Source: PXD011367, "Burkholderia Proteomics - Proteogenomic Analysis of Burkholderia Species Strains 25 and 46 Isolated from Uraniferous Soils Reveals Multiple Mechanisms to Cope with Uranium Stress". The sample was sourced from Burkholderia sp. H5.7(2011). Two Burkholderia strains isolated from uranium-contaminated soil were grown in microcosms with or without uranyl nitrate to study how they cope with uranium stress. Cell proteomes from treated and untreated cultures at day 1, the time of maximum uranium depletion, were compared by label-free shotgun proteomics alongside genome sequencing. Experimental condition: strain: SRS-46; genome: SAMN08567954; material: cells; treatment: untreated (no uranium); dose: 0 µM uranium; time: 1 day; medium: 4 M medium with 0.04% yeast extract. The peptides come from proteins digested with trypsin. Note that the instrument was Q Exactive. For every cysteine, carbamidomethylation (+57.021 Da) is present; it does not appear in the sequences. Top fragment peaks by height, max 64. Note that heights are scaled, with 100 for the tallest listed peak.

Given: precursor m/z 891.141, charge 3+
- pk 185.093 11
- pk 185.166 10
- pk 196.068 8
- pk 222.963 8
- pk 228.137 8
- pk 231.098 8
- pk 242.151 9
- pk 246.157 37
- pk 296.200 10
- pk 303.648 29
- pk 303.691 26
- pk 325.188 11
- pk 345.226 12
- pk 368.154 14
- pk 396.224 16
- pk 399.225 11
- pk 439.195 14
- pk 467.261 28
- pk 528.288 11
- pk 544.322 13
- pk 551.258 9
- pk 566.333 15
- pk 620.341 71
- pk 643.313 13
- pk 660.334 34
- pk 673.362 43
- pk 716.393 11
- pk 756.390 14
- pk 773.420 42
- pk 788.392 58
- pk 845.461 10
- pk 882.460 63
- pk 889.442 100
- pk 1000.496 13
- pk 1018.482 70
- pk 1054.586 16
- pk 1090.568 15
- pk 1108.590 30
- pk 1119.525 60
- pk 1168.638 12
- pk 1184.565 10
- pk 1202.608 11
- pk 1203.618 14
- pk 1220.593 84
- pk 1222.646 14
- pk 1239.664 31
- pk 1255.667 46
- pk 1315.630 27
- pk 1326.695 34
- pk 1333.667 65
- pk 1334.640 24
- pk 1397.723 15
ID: IGLDFNLPIANAVLTTETDEQAVAR - confident, 99%
Chemical formula: C117H191N31O40; Explained intensity: 62%; Cleavages seen: 16 of 24; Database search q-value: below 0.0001; Source protein: 6,7-dimethyl-8-ribityllumazine synthase (ribH, A0AA88Z4E5); Protein positions: 105-129; Neutral mass: 2670.401 Da
What each peak is: 228.137 = NL internal; 231.098 = TE internal; 242.151 = AVA internal; 246.157 = y2; 325.188 = NLP internal; 345.226 = y3; 396.224 = PIAN internal; 399.225 = b4; 467.261 = PIANA internal; 528.288 = b5-18; 544.322 = y5; 551.258 = y10-18^2; 566.333 = PIANAV internal; 643.313 = b6-17; 660.334 = b6; 673.362 = y6; 756.390 = b7-17; 773.420 = b7; 788.392 = y7; 889.442 = y8; 1018.482 = y9; 1054.586 = b10; 1119.525 = y10; 1168.638 = b11; 1220.593 = y11; 1222.646 = b12-17; 1239.664 = b12; 1333.667 = y12